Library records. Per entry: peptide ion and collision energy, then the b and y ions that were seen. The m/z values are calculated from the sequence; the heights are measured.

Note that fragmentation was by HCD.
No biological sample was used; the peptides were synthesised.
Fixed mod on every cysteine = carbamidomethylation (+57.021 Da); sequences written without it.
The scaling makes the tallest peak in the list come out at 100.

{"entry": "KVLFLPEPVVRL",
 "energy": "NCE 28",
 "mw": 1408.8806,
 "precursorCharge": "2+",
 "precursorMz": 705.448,
 "msms": [[228.171,8,"b2"],[288.203,2,"y2"],[341.255,11,"b3"],[405.248,3,"y7^2+"],[461.790,2,"y8^2+"],[488.323,11,"b4"],[583.393,13,"y5"],[601.407,38,"b5"],[639.900,2,"b11^2+"],[712.435,2,"y6"],[809.488,100,"y7"],[827.503,3,"b7"],[922.572,21,"y8"],[1069.641,19,"y9"],[1182.724,21,"y10"],[1281.793,5,"y11"]]}

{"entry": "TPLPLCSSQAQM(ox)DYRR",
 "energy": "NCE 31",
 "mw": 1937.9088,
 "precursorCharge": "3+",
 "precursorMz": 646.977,
 "msms": [[175.119,3,"y1"],[199.108,19,"b2"],[247.645,2,"y3^2+"],[312.192,14,"b3"],[494.283,3,"y3"],[585.770,1,"y9^2+"],[629.286,6,"y10^2+"],[709.301,14,"y11^2+"],[765.843,11,"y12^2+"],[814.369,100,"y13^2+"],[870.911,18,"y14^2+"],[919.438,2,"y15^2+"]]}

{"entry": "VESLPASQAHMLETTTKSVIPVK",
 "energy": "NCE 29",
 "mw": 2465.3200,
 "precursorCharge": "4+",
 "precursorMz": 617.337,
 "msms": [[147.113,8,"y1"],[229.118,27,"b2"],[316.150,12,"b3"],[343.234,13,"y3"],[537.332,5,"y10^2+"],[624.008,4,"y17^3+"],[642.419,4,"y6"],[647.687,2,"y18^3+"],[658.395,1,"y12^2+"],[671.010,1,"b19^3+"],[680.038,100,"y19^3+"],[717.733,4,"y20^3+"],[723.915,1,"y13^2+"],[746.744,5,"y21^3+"],[770.513,1,"y7"],[792.445,6,"y14^2+"],[827.963,2,"y15^2+"],[871.561,2,"y8"],[891.993,2,"y16^2+"],[935.509,9,"y17^2+"],[971.027,4,"y18^2+"],[1019.554,24,"y19^2+"]]}

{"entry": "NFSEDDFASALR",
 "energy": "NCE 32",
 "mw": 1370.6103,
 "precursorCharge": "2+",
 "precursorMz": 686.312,
 "msms": [[175.119,10,"y1"],[262.119,29,"b2"],[288.203,4,"y2"],[349.151,6,"b3"],[359.240,6,"y3"],[446.272,16,"y4"],[517.309,21,"y5"],[664.378,30,"y6"],[779.405,22,"y7"],[894.432,34,"y8"],[1023.474,32,"y9"],[1110.506,100,"y10"],[1257.575,1,"y11"]]}

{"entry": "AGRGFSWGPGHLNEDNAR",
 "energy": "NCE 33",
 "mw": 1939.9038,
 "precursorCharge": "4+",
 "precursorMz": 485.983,
 "msms": [[129.066,3,"b2"],[175.119,20,"y1"],[246.156,5,"y2"],[285.167,6,"b3"],[288.648,2,"b6^2+"],[342.188,5,"b4"],[360.199,34,"y3"],[374.848,7,"y10^3+"],[381.688,2,"b7^2+"],[475.226,20,"y4"],[484.731,44,"y8^2+"],[487.236,2,"b10^2+"],[489.257,22,"b5"],[513.242,19,"y9^2+"],[561.768,64,"y10^2+"],[576.289,56,"b6"],[590.279,100,"y11^2+"],[604.269,17,"y5"],[604.956,2,"y16^3+"],[623.963,5,"y17^3+"],[683.318,8,"y12^2+"],[718.311,58,"y6"],[762.368,6,"b7"],[819.390,7,"b8"],[831.396,59,"y7"],[968.454,6,"y8"],[1025.476,15,"y9"]]}

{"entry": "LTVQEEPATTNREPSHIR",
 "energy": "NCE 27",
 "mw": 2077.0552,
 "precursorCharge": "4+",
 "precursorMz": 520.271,
 "msms": [[175.119,2,"y1"],[215.139,17,"b2"],[305.177,4,"y5^2+"],[370.532,2,"y9^3+"],[404.214,4,"y10^3+"],[425.262,2,"y3"],[460.244,57,"y12^3+"],[504.770,5,"y8^2+"],[546.273,3,"y14^3+"],[555.294,20,"y9^2+"],[571.309,9,"b5"],[588.959,14,"y15^3+"],[605.818,49,"y10^2+"],[609.347,4,"y5"],[621.982,9,"y16^3+"],[641.337,24,"y11^2+"],[689.863,100,"y12^2+"],[700.351,10,"b6"],[754.384,16,"y13^2+"],[818.906,36,"y14^2+"],[882.935,12,"y15^2+"]]}

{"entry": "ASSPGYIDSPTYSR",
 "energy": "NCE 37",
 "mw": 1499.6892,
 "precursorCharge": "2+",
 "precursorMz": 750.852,
 "msms": [[159.076,3,"b2"],[175.119,10,"y1"],[262.151,4,"y2"],[425.214,4,"y3"],[526.262,3,"y4"],[623.315,30,"y5"],[628.301,4,"y11^2+"],[710.347,100,"y6"],[825.374,69,"y7"],[938.458,46,"y8"],[1101.521,21,"y9"],[1158.543,32,"y10"],[1255.595,15,"y11"],[1342.627,1,"y12"]]}

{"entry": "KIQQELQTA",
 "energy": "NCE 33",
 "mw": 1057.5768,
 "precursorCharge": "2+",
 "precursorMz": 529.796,
 "msms": [[191.103,96,"y2"],[242.186,26,"b2"],[314.177,16,"b5^2+"],[319.161,5,"y3"],[370.245,24,"b3"],[370.719,3,"b6^2+"],[485.272,7,"b8^2+"],[498.303,21,"b4"],[627.346,100,"b5"],[740.430,79,"b6"],[868.489,43,"b7"]]}

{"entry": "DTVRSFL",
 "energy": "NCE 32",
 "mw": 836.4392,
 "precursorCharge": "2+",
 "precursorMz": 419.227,
 "msms": [[132.102,25,"y1"],[217.082,15,"b2"],[236.629,3,"b4^2+"],[279.170,5,"y2"],[472.251,15,"b4"],[522.303,41,"y4"],[559.283,22,"b5"],[621.372,100,"y5"],[706.352,20,"b6"],[722.420,6,"y6"]]}